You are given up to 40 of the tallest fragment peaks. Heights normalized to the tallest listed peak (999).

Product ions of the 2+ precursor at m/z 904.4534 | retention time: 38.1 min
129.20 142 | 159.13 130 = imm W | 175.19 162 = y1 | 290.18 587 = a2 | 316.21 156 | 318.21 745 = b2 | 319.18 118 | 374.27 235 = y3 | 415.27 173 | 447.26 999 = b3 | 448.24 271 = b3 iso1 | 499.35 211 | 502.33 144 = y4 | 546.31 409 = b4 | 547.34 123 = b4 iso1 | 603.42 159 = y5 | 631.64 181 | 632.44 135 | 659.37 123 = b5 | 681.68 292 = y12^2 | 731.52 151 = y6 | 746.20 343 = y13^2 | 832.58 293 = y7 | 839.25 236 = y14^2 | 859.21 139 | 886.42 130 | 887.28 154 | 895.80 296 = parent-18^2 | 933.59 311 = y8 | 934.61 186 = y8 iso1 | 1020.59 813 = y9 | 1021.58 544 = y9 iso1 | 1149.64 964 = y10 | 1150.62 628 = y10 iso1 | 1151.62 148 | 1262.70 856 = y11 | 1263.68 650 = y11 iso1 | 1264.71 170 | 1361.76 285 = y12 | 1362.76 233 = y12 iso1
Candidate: MWEVLESTTQTKAQR
Est. probability: 0.99
Chemical formula: C77H126N22O26S
Explained intensity: 86%

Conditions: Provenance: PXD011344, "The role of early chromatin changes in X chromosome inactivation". This one is from Mus musculus. Experimental condition: strain: TX1072 female embryonic stem cell line or derived clone; material: embryonic stem cell nuclear extract; extract: anti-FLAG immunoprecipitation, on-bead digest. Protease used: trypsin. The measurements used Orbitrap Fusion as the mass spectrometer and HCD for fragmentation. MS2 resolution: low (0.5 m/z tolerance).